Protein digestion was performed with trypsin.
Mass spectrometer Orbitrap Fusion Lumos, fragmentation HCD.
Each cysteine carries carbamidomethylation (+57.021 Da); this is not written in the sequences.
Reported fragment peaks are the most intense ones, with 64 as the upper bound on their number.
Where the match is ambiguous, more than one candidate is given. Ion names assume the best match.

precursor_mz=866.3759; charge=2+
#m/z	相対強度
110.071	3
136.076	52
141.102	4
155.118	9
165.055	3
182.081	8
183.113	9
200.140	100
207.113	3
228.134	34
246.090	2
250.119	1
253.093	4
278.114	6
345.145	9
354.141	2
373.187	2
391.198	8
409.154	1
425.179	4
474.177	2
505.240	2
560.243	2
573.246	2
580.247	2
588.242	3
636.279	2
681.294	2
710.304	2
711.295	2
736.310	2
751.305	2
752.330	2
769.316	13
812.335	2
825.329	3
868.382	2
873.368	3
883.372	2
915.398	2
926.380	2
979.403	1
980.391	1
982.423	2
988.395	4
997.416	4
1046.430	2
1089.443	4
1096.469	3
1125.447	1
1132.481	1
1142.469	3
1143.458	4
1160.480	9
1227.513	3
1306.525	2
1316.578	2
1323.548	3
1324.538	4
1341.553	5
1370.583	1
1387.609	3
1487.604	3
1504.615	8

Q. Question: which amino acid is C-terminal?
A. Tyrosine, i.e. Y.

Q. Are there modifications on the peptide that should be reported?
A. No modifications to list.

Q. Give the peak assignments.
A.
| m/z | ion |
|---|---|
| 182.081 | y1 |
| 345.145 | y2 |
| 769.316 | y6 |
| 868.382 | y7 |
| 982.423 | y8 |
| 1096.469 | y9 |
| 1227.513 | y10 |
| 1341.553 | y11 |
| 1504.615 | y12 |
| 228.134 | b2 |
| 391.198 | b3 |
| 505.240 | b4 |
| 636.279 | b5 |
| 1316.578 | b11 |
| 1387.609 | b12 |
| 751.305 | y6-H2O |
| 1323.548 | y11-H2O |
| 1324.538 | y11-NH3 |
| 1487.604 | y12-NH3 |
| 373.187 | b3-H2O |
| 1370.583 | b12-NH3 |
| 200.140 | a2 |
| 246.090 | int. NM |
| 250.119 | int. YN-CO |
| 253.093 | int. HD |
| 278.114 | int. YN |
| 354.141 | int. HDT |
| 409.154 | int. YNM |
| 425.179 | int. HDTA |
| 474.177 | int. NMNN |
| 110.071 | immonium H |
| 136.076 | immonium Y |

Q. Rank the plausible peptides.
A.
- NIYNMNNVHDTAYY	almost certain

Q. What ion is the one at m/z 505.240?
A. The annotation at m/z 505.240 is b4, which stands for the first 4 residues (NIYN), charge 1+.

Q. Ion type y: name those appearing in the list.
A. y1, y2, y6, y7, y8, y9, y10, y11 and y12.

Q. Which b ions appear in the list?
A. b2, b3, b4, b5, b11 and b12.

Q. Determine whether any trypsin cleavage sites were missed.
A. There are none.